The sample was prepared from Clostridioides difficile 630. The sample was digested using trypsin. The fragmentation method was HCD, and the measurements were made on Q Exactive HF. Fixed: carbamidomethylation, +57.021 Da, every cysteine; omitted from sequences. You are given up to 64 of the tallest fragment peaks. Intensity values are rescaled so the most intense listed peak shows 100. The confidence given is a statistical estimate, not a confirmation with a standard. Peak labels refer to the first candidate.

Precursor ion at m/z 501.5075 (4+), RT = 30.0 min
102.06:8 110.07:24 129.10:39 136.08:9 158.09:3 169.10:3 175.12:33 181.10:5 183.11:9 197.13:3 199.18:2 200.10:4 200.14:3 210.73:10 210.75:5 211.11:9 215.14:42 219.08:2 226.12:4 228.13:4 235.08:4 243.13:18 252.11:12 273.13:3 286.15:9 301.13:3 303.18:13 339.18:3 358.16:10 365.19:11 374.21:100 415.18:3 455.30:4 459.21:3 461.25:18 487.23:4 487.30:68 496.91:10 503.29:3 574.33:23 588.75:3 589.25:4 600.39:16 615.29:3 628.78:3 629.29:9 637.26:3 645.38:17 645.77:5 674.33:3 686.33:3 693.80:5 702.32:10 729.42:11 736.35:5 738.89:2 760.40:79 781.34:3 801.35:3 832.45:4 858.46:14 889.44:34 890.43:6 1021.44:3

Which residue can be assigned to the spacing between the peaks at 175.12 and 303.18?
Delta = 128.06; match: glutamine (Q) (residue mass 128.06).

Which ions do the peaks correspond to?
ion	m/z
y(1)	175.12
y(2)	303.18
y(3)	374.21
y(4)	487.30
y(5)	600.39
y(6)	729.42
y(7)	858.46
y(11)^2	674.33
b(2)	228.13
b(3)	365.19
b(11)^2	702.32
y(1)-NH3	158.09
y(2)-NH3	286.15
b(2)-NH3	211.11
b(11)-NH3^2	693.80
a(2)	200.14
internal AQ	200.10
internal NH	252.11
internal HY-CO	273.13
internal HY	301.13
immonium E	102.06
immonium H	110.07
immonium Y	136.08

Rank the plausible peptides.
LNHYKDMDKEEIIAQR, near certain
Looks chimeric with: IEDALNATR [z=2] - b(2) 243.13, b(3) 358.16, y(4) 461.25, y(5) 574.33, y(7) 760.40, y(8) 889.44